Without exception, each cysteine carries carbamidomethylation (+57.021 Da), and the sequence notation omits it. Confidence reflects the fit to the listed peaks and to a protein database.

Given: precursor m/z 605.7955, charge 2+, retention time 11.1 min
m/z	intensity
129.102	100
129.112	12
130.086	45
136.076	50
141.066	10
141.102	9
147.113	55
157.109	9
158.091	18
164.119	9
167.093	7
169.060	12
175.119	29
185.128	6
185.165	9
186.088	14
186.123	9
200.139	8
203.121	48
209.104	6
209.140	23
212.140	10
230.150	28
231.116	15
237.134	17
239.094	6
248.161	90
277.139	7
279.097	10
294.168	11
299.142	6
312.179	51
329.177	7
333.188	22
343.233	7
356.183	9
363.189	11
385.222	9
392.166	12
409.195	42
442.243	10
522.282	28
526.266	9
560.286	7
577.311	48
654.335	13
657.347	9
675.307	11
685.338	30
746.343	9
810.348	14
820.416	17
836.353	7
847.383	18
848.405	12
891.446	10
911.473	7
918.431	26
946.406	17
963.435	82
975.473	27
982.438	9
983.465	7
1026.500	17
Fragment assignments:
129.102,y1-H2O
129.112,a1
130.086,y1-NH3
136.076,Imm-Y
147.113,y1
230.150,y2-H2O
248.161,y2
277.139,b2-NH3
279.097,internal YD
294.168,b2
363.189,y3
392.166,b3-NH3
409.195,b3
522.282,b4
657.347,a5
685.338,b5
820.416,a6
848.405,b6
946.406,b7-NH3
963.435,b7
Best candidate: RHDIYYDTK, probability 0.99
Elemental formula: C54H79N15O17; Calculated mass: 1209.5778 Da; Error: -1.1 ppm; Share of listed intensity explained: 51%; Residues whose order the peaks leave open: R1-H2

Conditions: For digestion, trypsin was used. Spectra were acquired by HCD fragmentation; the instrument was Q Exactive.